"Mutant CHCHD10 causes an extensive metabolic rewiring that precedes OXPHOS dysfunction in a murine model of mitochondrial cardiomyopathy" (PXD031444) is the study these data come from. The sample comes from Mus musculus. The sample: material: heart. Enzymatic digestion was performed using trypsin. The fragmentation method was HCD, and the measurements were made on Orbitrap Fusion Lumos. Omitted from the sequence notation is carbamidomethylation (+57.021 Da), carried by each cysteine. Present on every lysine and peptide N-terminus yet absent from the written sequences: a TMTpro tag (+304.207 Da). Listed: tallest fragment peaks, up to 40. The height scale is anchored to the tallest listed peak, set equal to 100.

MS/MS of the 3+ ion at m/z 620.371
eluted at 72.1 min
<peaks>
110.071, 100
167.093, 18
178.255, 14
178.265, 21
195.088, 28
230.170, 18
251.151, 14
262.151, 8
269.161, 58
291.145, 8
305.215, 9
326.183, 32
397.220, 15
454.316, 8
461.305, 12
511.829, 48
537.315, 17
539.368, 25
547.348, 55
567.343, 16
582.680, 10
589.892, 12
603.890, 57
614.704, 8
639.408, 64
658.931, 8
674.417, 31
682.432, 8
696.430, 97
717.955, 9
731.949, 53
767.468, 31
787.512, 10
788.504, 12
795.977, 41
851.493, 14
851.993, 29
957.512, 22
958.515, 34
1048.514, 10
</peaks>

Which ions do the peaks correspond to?
y2 +HL 269.161, y3 +G 326.183, y4 +A 397.220, b3^2 +KVA 454.316, b4^2 +D 511.829, b5^2 +A 547.348, b6^2 +L 603.890, b7^2 +A 639.408, b8^2 +N 696.430, b9^2 +A 731.949, b10^2 +A 767.468, b11^2 +G 795.977, y2-H2O 251.151, GH-CO internal 167.093, GH internal 195.088, Imm-H 110.071, tag ion 305.215

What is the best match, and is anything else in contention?
KVADALANAAGHL, 99%

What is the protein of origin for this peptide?
Alpha globin 1 (Hba-a1, Q91VB8), residues 62 to 74; it is shared, with other genes numbering 5.

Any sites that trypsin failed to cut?
No cut occurred after K1, so the count is 1.

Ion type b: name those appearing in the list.
b3, b4, b5, b6, b7, b8, b9, b10 and b11.

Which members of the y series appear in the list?
y2, y3 and y4.